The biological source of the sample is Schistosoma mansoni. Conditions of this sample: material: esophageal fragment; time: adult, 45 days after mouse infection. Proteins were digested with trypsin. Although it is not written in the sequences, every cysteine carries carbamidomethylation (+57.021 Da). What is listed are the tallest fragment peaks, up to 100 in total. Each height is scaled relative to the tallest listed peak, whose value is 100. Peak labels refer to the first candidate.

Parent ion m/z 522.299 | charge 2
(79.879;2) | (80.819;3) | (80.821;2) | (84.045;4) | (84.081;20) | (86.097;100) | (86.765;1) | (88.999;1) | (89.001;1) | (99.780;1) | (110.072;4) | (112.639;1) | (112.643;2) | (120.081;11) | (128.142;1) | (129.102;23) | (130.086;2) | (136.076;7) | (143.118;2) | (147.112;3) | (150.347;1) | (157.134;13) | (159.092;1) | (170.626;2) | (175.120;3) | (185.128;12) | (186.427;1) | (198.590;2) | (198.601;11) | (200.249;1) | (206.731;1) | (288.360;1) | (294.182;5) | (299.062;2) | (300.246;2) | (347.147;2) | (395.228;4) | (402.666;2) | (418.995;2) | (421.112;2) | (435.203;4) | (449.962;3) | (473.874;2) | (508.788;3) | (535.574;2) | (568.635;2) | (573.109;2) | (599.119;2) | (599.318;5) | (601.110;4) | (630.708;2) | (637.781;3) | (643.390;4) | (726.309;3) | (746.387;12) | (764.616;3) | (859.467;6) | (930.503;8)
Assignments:
immonium L/I	86.097
y1-H2O	129.102
immonium K-NH3	84.081
a2	157.134
y6	746.387
b2	185.128
immonium F	120.081
y8	930.503
y7	859.467
y2	294.182
y5	599.318
y3	395.228
y1	147.112
y1-NH3	130.086
Ranking:
* IAIFGFTFK (very strong)
PTMs: none
Monoisotopic mass: 1042.5852 Da
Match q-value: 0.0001
Precursor neutral mass: 1042.583 Da
Residues the ladder does not order: G5-F6